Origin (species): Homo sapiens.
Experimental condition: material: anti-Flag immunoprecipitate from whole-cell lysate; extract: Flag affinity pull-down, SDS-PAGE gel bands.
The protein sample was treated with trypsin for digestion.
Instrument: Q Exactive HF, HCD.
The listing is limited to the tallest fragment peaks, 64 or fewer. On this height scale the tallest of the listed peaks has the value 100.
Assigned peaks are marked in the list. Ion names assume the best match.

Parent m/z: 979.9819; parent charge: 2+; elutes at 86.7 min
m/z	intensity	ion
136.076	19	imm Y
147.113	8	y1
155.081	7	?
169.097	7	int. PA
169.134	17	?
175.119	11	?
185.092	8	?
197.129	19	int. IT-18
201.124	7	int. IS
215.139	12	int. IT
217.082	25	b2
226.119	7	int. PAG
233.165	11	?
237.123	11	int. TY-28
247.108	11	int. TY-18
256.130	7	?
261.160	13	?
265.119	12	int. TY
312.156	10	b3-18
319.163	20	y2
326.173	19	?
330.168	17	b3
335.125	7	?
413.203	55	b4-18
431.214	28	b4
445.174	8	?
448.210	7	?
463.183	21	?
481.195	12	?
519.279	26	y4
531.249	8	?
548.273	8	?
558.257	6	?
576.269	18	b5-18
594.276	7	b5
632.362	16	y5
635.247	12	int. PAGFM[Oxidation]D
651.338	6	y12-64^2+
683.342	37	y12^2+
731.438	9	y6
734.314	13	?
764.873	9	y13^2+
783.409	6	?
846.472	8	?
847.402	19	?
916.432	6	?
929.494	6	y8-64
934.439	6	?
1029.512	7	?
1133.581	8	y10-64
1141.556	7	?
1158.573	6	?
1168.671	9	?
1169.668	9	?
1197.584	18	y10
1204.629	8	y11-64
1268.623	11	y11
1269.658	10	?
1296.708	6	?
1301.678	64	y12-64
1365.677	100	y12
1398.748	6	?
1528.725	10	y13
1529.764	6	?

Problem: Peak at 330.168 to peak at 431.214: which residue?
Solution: A gap of 101.046 fits threonine (T), residue mass 101.048.

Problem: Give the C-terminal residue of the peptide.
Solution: Lysine (K).

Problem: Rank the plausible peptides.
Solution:
- TDITYPAGFM[Oxidation]DVISID[Carbamidomethyl]K: 90%

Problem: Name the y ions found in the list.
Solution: y1, y2, y4, y5, y6, y10, y11, y12 and y13.

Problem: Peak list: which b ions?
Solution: b2, b3, b4 and b5.